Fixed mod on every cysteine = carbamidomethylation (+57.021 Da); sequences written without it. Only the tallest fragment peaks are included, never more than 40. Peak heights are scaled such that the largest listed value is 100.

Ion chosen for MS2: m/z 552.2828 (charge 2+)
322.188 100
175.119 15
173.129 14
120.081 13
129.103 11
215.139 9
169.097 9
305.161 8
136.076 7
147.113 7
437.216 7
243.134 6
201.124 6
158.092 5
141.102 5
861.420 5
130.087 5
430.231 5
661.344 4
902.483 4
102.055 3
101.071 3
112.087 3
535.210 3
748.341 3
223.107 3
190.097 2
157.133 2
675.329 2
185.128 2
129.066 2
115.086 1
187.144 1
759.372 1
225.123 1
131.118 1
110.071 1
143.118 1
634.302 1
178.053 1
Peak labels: y1 147.113, y6 634.302, y7 748.341, y8 861.420, b2 243.134, y1-H2O 129.103, y1-NH3 130.087, b2-H2O 225.123, a2 215.139, imm E 102.055
Proposed peptides:
- IELNDDGTVK (0.90)
Monoisotopic mass: 1102.5506 Da
Precursor mass error: +0.4 ppm
Explained intensity: 18%
Bond coverage: 4 of 9
Stretches of unproven order: I1-E2, D5-V9

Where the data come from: The origin of the sample is Arabidopsis thaliana. Sample conditions: material: aerial tissues of seedlings; time: 2 weeks old; extract: anti-GFP co-immunoprecipitation after formaldehyde crosslinking. enzyme=trypsin. Acquisition instrument: Q Exactive. Fragments with a clear isotope pattern were recalculated as singly charged ions.